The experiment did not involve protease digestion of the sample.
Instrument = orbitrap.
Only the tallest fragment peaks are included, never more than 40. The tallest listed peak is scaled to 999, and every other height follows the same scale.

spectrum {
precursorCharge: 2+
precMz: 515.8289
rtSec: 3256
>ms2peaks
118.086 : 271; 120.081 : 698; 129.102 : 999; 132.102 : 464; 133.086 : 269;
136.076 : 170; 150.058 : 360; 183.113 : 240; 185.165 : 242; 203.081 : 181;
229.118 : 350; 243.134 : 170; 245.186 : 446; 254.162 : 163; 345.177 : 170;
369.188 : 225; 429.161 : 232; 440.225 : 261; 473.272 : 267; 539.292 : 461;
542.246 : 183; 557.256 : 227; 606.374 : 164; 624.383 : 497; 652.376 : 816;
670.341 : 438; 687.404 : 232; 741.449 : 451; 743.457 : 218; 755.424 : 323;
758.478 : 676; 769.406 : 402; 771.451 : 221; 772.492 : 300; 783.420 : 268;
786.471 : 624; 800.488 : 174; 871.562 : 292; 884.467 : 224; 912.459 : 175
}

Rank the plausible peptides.
KTDKTLVLL
Estimated confidence: 99%

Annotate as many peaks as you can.
132.102  y1 +L
245.186  y2 +L
345.177  b3 +KTD
473.272  b4 +K
687.404  b6 +TL
786.471  b7 +V
758.478  a7

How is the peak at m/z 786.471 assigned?
mz=786.471; ion=b7; description=the first 7 residues (KTDKTLV), charge 1+

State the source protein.
Profilin-1 (PFN1, P07737), residues 105 to 113.

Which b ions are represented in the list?
b3, b4, b6 and b7.

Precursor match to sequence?
The error is -0.1 ppm relative to the theoretical m/z of 515.8290.